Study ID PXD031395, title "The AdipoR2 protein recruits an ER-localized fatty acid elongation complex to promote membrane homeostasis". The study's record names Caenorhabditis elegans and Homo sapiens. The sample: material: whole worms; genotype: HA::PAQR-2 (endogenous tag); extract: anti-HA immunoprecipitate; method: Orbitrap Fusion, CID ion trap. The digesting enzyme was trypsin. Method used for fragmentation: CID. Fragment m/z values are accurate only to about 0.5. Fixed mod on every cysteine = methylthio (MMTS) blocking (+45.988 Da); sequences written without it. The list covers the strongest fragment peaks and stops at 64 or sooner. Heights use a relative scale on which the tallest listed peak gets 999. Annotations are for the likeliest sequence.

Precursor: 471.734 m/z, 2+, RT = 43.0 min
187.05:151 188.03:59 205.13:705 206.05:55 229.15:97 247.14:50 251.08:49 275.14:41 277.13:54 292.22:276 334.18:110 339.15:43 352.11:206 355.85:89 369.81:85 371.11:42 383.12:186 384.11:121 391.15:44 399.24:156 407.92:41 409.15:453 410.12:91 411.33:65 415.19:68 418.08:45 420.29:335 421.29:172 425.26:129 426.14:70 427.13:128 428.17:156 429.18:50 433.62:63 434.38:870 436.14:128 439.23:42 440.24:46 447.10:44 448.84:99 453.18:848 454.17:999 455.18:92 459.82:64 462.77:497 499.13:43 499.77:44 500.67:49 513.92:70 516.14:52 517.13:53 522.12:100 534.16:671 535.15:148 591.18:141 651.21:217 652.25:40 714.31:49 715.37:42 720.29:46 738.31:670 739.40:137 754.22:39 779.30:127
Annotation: 187.05 y2-H2O, 205.13 y2, 275.14 b2-NH3, 292.22 b2, 334.18 y3-H2O, 352.11 y3, 369.81 b6(2+), 409.15 y4, 410.12 y4 isotope, 434.38 b7(2+), 462.77 parent-H2O(2+), 516.14 b4-H2O, 517.13 b4-NH3, 522.12 y5, 534.16 b4, 535.15 b4 isotope, 591.18 b5, 651.21 y6, 652.25 y6 isotope, 720.29 b6-H2O, 738.31 b6, 739.40 b6 isotope, 779.30 y7
Top candidate: YKELGFQ(deam)G 95%
Modified residues: deamidation on Q7 | Theoretical neutral mass: 941.4494 Da | Intensity explained: 54% | Precursor neutral mass: 941.453 Da | Residues whose order the peaks leave open: none